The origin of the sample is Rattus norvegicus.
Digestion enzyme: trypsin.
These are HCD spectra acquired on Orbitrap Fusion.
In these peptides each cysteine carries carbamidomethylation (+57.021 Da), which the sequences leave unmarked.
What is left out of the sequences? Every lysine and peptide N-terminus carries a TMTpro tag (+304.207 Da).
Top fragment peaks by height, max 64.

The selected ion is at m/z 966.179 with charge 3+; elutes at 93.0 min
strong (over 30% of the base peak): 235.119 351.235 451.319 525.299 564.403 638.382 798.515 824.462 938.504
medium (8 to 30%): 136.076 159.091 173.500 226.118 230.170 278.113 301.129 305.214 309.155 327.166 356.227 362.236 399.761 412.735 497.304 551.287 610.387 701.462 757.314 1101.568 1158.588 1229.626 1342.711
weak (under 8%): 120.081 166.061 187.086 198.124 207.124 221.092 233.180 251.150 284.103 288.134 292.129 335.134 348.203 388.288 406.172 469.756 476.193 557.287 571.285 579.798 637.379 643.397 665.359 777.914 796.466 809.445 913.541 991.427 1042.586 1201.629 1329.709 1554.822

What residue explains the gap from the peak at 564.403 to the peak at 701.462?
The gap amounts to 137.059; the matching residue is histidine (H) at residue mass 137.059.

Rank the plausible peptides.
GYIWNYGALPQTWEDPHLK
Match probability: 99%

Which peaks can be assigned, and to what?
[(451.319, "y1+ +K"), (564.403, "y2+ +L"), (701.462, "y3+ +H"), (351.235, "y3++"), (798.515, "y4+ +P"), (399.761, "y4++"), (913.541, "y5+ +D"), (1042.586, "y6+ +E"), (1329.709, "y8+ +TW"), (665.359, "y8++"), (1554.822, "y10+ +PQ"), (777.914, "y10++"), (362.236, "b1+ +G"), (525.299, "b2+ +Y"), (638.382, "b3+ +I"), (824.462, "b4+ +W"), (938.504, "b5+ +N"), (1101.568, "b6+ +Y"), (1158.588, "b7+ +G"), (1229.626, "b8+ +A"), (1342.711, "b9+ +L"), (497.304, "a2+"), (610.387, "a3+"), (796.466, "a4+"), (1201.629, "a8+"), (198.124, "PQ-CO internal"), (207.124, "PH-CO internal"), (221.092, "YG internal"), (226.118, "PQ internal"), (235.119, "PH internal"), (251.150, "HL internal"), (278.113, "NY internal"), (288.134, "TW internal"), (292.129, "YGA internal"), (301.129, "WN internal"), (309.155, "PQT-H2O internal"), (327.166, "PQT internal"), (335.134, "NYG internal"), (348.203, "PHL internal"), (406.172, "NYGA internal"), (757.314, "PQTWED internal"), (136.076, "Imm-Y"), (159.091, "Imm-W"), (305.214, "cleaved tag")]

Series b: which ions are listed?
b1, b2, b3, b4, b5, b6, b7, b8 and b9.

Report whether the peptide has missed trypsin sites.
No missed cleavages.